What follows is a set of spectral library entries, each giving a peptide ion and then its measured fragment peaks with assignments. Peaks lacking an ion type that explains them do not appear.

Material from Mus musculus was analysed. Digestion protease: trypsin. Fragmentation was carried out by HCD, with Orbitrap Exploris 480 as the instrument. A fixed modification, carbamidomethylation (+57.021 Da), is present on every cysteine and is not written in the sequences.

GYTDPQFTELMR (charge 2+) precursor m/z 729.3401
120.0809 / 2% "imm F"
136.0758 / 19% "imm Y"
175.1189 / 7% "y1"
189.0869 / 2% "TD-CO internal"
193.0972 / 60% "a2"
198.1238 / 3% "PQ-CO internal"
199.0719 / 4% "TD-H2O internal"
217.0817 / 5% "TD internal"
221.0922 / 32% "b2"
226.1188 / 14% "PQ internal"
276.1347 / 3% "QF internal"
304.1294 / 7% "b3-H2O"
306.1588 / 4% "y2"
322.1396 / 8% "b3"
373.1904 / 3% "PQF internal"
419.1582 / 8% "b4-H2O"
419.2449 / 5% "y3"
437.1651 / 4% "b4"
453.7315 / 2% "y7-H2O++"
502.7485 / 7% "y8-NH3++"
511.2606 / 48% "y8++"
548.2865 / 6% "y4"
568.7717 / 3% "y9++"
610.2889 / 2% "y10-H2O++"
649.3345 / 19% "y5"
720.3379 / 3% "p-H2O++"
720.8383 / 3% "p-H2O++ isotope"
796.4026 / 32% "y6"
907.4354 / 5% "y7-NH3"
924.4614 / 14% "y7"
1004.4931 / 3% "y8-NH3"
1021.5146 / 100% "y8"
1136.5413 / 18% "y9"
1237.5870 / 12% "y10"
Confidence: 0.99

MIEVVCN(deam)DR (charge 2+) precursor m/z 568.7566
175.1183 / 26% "y1"
217.1372 / 100% "a2"
245.1322 / 31% "b2"
290.1470 / 49% "y2"
374.1743 / 22% "b3"
405.1736 / 14% "y3"
565.2045 / 34% "y4"
664.2687 / 39% "y5"
763.3345 / 36% "y6"
874.3745 / 11% "y7-H2O"
892.3812 / 72% "y7"
Confidence: 0.99

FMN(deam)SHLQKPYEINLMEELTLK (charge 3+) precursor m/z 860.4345
120.0808 / 56% "imm F"
129.1023 / 30% "y1-H2O"
130.0860 / 16% "y1-NH3"
147.1129 / 31% "y1"
233.1286 / 18% "PY-CO internal"
251.1214 / 100% "a2"
260.1972 / 28% "y2"
261.1226 / 13% "PY internal"
279.1164 / 22% "b2"
361.2456 / 24% "y3"
390.1687 / 19% "PYE internal"
453.2084 / 11% "N(deam)SHL internal"
474.3298 / 16% "y4"
603.3723 / 21% "y5"
618.2320 / 16% "b5"
624.2977 / 15% "b10++"
688.8205 / 32% "b11++"
729.3892 / 21% "y18+++"
745.3625 / 33% "b12++"
767.7324 / 38% "y19+++"
793.8725 / 16% "b13-NH3++"
796.9160 / 21% "y13++"
802.3840 / 30% "b13++"
811.4167 / 15% "y20+++"
850.4183 / 12% "b14-NH3++"
854.4371 / 23% "p-H2O+++"
863.4547 / 98% "y7"
916.4758 / 12% "y15-NH3++"
976.5330 / 92% "y8"
981.5284 / 18% "y16++"
987.4726 / 26% "b8"
1050.0690 / 16% "y17++"
1050.5681 / 25% "y17++ isotope"
1090.5822 / 84% "y9"
1093.5868 / 17% "y18++"
1151.0989 / 62% "y19++"
1203.6631 / 34% "y10"
1332.7064 / 21% "y11"
1495.7723 / 10% "y12"
1592.8337 / 38% "y13"
Confidence: 0.98

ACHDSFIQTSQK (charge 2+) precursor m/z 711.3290
110.0713 / 56% "imm H"
129.1021 / 51% "y1-H2O"
130.0867 / 24% "y1-NH3"
147.1129 / 79% "y1"
204.0791 / 14% "a2"
258.1446 / 35% "y2-NH3"
362.2031 / 20% "y3"
369.1338 / 24% "b3"
463.2508 / 21% "y4"
484.1618 / 18% "b4"
587.2817 / 13% "y10-NH3++"
591.3133 / 26% "y5"
595.7936 / 100% "y10++"
675.8073 / 25% "y11++"
704.3933 / 18% "y6"
938.4941 / 38% "y8"
959.4067 / 18% "b8"
1053.5228 / 50% "y9"
1190.5809 / 35% "y10"
Confidence: 0.99

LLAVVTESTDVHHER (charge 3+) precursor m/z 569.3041
110.0714 / 26% "imm H"
175.1189 / 25% "y1"
199.1806 / 100% "a2"
227.1761 / 65% "b2"
298.2130 / 37% "b3"
441.2223 / 26% "y3"
578.2803 / 28% "y4"
605.7755 / 73% "y10++"
655.3098 / 70% "y11++"
704.8465 / 23% "y12++"
740.3630 / 67% "y13++"
792.3828 / 19% "y6"
893.4199 / 18% "y7"
980.4595 / 40% "y8"
1109.5029 / 25% "y9"
1210.5446 / 45% "y10"
Confidence: 0.99

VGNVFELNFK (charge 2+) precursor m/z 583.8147
120.0807 / 24% "imm F"
129.1022 / 16% "a2"
130.0863 / 4% "y1-NH3"
147.1126 / 11% "y1"
157.0970 / 18% "b2"
172.0717 / 9% "GN internal"
186.1239 / 24% "NV-CO internal"
214.1183 / 7% "NV internal"
228.1344 / 4% "LN internal"
243.1460 / 5% "a3"
249.1225 / 8% "FE-CO internal"
271.1404 / 59% "b3"
277.1186 / 7% "FE internal"
294.1820 / 10% "y2"
342.2146 / 21% "a4"
357.1773 / 3% "ELN internal"
370.2135 / 6% "b4"
390.2024 / 3% "FEL internal"
391.1989 / 6% "y3-NH3"
408.2250 / 19% "y3"
521.3104 / 19% "y4"
632.3359 / 5% "y5-H2O"
650.3542 / 27% "y5"
780.3986 / 3% "y6-NH3"
797.4194 / 100% "y6"
896.4896 / 23% "y7"
993.5090 / 3% "y8-NH3"
1010.5329 / 11% "y8"
1050.5325 / 12% "y9-NH3"
1067.5525 / 35% "y9"
Confidence: 0.99